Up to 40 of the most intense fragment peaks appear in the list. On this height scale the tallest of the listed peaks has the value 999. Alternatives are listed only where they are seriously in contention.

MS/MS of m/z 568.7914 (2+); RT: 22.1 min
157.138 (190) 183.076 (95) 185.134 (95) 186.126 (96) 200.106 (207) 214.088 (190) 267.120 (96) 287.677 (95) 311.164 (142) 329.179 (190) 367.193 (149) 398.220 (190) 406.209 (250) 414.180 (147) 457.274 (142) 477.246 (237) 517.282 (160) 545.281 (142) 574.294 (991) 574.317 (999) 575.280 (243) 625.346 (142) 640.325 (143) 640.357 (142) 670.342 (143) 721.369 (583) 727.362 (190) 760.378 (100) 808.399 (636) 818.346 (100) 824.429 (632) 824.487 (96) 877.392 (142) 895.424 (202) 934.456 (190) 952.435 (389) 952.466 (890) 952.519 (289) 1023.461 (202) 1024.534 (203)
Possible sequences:
1. LAGSSFPASSGR (99%)
Modifications: none | Mass error: +5.3 ppm | Share of listed intensity explained: 44% | Neutral mass: 1135.568 Da
Peak assignments: 157.138: a2 | 185.134: b2 | 311.164: b4-H2O | 329.179: b4 | 406.209: y4 | 477.246: y5 | 545.281: b6-H2O | 574.294: y6 | 721.369: y7 | 808.399: y8 | 877.392: y9-H2O | 895.424: y9 | 934.456: y10-H2O | 952.435: y10 | 1023.461: y11

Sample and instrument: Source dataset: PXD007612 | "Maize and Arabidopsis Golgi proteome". Organisms in this study: Arabidopsis thaliana and Zea mays. Peptides were generated by digestion with trypsin. Measured on TripleTOF 5600.